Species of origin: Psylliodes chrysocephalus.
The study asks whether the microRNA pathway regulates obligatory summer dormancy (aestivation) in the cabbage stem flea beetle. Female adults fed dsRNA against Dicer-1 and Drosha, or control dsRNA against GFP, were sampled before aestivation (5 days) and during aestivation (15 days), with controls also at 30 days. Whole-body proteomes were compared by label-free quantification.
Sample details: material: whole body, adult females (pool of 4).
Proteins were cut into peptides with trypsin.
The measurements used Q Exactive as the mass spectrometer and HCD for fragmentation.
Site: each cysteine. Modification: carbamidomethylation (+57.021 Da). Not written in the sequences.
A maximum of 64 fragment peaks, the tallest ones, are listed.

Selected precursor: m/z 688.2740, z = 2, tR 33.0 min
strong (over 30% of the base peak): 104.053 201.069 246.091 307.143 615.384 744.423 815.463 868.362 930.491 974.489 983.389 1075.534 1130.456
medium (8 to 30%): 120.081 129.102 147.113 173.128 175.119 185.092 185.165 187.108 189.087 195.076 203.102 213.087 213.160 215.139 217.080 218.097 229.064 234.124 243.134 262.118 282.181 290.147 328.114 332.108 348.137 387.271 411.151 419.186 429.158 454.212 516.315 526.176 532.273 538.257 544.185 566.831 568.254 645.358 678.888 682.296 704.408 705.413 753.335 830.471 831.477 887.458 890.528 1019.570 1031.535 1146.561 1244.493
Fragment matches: 147.113: y1 +K | 307.143: y2 +C | 454.212: y3 +F | 568.254: y4 +N | 682.296: y5 +N | 753.335: y6 +A | 868.362: y7 +D | 983.389: y8 +D | 1130.456: y9 +F | 1244.493: y10 +N | 246.091: b2 +MN | 129.102: y1-18 | 229.064: b2-17 | 218.097: a2 | 104.053: immonium M | 120.081: immonium F
Leading candidate: MNFDDANNFCK - secure
PTMs: only the fixed ones
Formula: C57H82N16O20S2
Calculated mass: 1374.5333 Da
Protein: C-type lectin domain-containing protein (PSYICH_LOCUS9496, A0A9P0D060)
Residues: 46-56
Taxon: Psylliodes chrysocephalus
Measured neutral mass: 1374.533 Da
Stretches of unproven order: none
Probably co-isolated: VSITSNQIIEDR (2+, m/z 687.86): 175.119: y1 | 187.108: b2 | 290.147: y2 | 419.186: y3 | 532.273: y4 | 645.358: y5 | 887.458: y7 | 974.489: y8 | 1075.534: y9